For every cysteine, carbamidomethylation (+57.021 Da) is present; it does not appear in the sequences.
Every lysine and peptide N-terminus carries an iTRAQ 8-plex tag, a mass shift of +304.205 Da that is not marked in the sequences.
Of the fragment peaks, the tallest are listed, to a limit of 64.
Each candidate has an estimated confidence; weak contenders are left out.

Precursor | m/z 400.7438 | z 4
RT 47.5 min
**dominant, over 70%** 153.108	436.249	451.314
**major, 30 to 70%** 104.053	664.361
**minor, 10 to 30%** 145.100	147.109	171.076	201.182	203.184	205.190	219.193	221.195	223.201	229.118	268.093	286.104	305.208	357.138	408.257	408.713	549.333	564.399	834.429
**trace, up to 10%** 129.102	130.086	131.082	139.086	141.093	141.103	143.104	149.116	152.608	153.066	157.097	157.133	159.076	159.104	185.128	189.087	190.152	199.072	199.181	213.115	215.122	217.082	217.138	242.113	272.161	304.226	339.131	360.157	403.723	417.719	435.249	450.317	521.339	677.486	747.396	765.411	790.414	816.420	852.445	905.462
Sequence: MLDTSALLK
P(correct): 0.99
Not ruled out: none
Formula: C57[13C]14H126N16[15N]2O20S | Precursor error: -4.1 ppm | Explained intensity: 54% | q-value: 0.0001 | Order taken from the database: none
Ion assignments: y1 (451.31), b1 (436.25), b3 (664.36), imm M (104.05), y2 (564.40), b2 (549.33), tag ion (305.21), b5-H2O (834.43), internal-TS-H2O (171.08), internal-LD (229.12), a1 (408.26), internal-AL-CO (157.13), internal-DT-H2O (199.07), b5 (852.45), b4-H2O (747.40), internal-SA-CO (131.08), internal-SA (159.08), internal-TS (189.09), y3 (677.49), internal-AL (185.13), internal-DT (217.08), b6-H2O (905.46), a2 (521.34), internal-SAL (272.16), b4 (765.41)

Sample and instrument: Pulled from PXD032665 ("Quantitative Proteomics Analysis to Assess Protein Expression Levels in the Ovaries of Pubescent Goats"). The biological material was derived from Capra hircus. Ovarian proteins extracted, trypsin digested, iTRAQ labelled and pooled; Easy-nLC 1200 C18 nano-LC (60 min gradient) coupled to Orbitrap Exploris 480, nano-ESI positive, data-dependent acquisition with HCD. Sample conditions: strain: Anhui white goat; material: ovary; itraq mix: prepubertal and pubertal ovaries. The peptides result from digestion with trypsin.